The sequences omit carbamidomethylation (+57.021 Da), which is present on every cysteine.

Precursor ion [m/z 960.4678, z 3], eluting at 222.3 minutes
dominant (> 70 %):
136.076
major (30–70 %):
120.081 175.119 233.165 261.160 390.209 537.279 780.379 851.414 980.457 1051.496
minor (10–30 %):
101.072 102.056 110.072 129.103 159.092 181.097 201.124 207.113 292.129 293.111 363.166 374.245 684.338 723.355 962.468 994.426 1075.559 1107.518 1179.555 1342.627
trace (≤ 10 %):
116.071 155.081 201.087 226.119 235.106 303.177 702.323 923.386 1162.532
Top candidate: IFLAGKDGCLYEVAYQAEAGWFSQR
Reliability: secure, 99%
Next best: nothing close
Mods: only the fixed ones
Formula: C132H191N33O38S
Intensity explained: 86%
Backbone bonds with an ion: 16 of 24
Protein: Nuclear pore complex protein Nup155 (NUP155, O75694)
Position in protein: 226-250
Annotation:
175.119: y(1)
303.177: y(2)
390.209: y(3)
537.279: y(4)
723.355: y(5)
780.379: y(6)
851.414: y(7)
980.457: y(8)
1051.496: y(9)
1179.555: y(10)
1342.627: y(11)
261.160: b(2)
374.245: b(3)
962.468: b(9)
1075.559: b(10)
684.338: b(12)++
1162.532: y(10)-NH3
233.165: a(2)
201.087: internal AE
207.113: internal AY-CO
235.106: internal AY
292.129: internal YQ
293.111: internal YE
363.166: internal AYQ
101.072: imm(Q)
102.056: imm(E)
120.081: imm(F)
136.076: imm(Y)
159.092: imm(W)

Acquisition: The sample derives from Homo sapiens. The sample: material: fibroblast cells; treatment: interleukin 1-beta; extract: nuclear protein fraction; method: data-dependent LC-MS/MS, Q Exactive, label-free. The digest was prepared with trypsin. Spectra were acquired by HCD fragmentation.